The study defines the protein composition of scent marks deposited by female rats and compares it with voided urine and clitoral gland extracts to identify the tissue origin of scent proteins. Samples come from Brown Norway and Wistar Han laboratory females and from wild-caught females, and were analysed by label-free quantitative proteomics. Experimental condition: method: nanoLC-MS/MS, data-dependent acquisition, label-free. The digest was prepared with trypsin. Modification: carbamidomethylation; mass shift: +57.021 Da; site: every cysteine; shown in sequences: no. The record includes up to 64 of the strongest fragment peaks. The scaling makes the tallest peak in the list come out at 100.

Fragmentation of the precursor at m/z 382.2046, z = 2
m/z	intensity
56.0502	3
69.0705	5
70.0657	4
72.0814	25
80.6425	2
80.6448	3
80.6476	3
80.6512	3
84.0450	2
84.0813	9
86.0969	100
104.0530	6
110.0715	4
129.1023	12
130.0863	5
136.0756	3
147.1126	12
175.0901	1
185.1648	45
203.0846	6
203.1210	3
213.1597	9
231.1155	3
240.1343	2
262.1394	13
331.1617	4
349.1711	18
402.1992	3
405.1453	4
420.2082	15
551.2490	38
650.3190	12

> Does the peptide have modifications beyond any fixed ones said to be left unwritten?
No.

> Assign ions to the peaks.
147.1126 y1 +K; 262.1394 y2 +D; 349.1711 y3 +S; 420.2082 y4 +A; 551.2490 y5 +M; 650.3190 y6 +V; 213.1597 b2 +IV; 129.1023 y1-H2O; 130.0863 y1-NH3; 331.1617 y3-H2O; 402.1992 y4-H2O; 185.1648 a2; 175.0901 int(MA-CO); 203.0846 int(MA); 203.1210 int(VM-CO); 231.1155 int(VM); 405.1453 int(MASD); 72.0814 imm. V; 84.0813 imm. K-NH3; 86.0969 imm. L/I; 104.0530 imm. M

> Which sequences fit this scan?
IVMASDK (almost certain, 99%)

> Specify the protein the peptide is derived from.
Lipocalin/cytosolic fatty-acid binding domain-containing protein (A0ABK0L668), residues 41 to 47 (other genes whose proteins hold it: 4).

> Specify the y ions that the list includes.
y1, y2, y3, y4, y5 and y6.

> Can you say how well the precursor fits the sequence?
The calculated m/z equals 382.2046; accordingly, the error equals +0.1 ppm.

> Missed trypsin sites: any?
No missed cleavages.